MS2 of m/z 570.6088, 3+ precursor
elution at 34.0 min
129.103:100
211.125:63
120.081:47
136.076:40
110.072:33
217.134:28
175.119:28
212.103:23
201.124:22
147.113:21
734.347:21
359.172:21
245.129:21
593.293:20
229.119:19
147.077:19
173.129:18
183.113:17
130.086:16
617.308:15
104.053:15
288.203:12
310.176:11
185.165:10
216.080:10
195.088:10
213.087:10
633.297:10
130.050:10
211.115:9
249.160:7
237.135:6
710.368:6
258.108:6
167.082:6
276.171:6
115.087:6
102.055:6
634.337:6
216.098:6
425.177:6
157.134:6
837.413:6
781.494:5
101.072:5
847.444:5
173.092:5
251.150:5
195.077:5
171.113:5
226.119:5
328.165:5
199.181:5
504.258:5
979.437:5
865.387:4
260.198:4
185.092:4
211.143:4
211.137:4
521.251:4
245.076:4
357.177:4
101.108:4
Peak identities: 147.113 = y1, 310.176 = y2, 504.258 = y4, 633.297 = y5, 734.347 = y6, 865.387 = y7, 979.437 = y8, 276.171 = b2, 634.337 = b5, 129.103 = y1-H2O, 130.086 = y1-NH3, 147.077 = y2-NH3++, 617.308 = b5-NH3, 101.108 = a1, 359.172 = int. PFN, 425.177 = int. TEGH, 102.055 = imm E, 104.053 = imm M, 110.072 = imm H, 120.081 = imm F, 136.076 = imm Y
Shortlist:
1. KFPFNPNMTEGHYK (confident, 99%)
Chemical formula: C79H112N20O21S
Theoretical neutral mass: 1708.8032 Da
Mass error: +0.8 ppm
Share of listed intensity explained: 47%
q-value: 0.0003

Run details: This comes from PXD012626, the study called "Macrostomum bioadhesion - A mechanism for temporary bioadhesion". The sample originates from Macrostomum lignano. Recorded for this sample: strain: DV1; material: tail tissue; extract: deglycosylated. Digestion of the proteins employed trypsin. Which instrument and fragmentation? Q Exactive and HCD.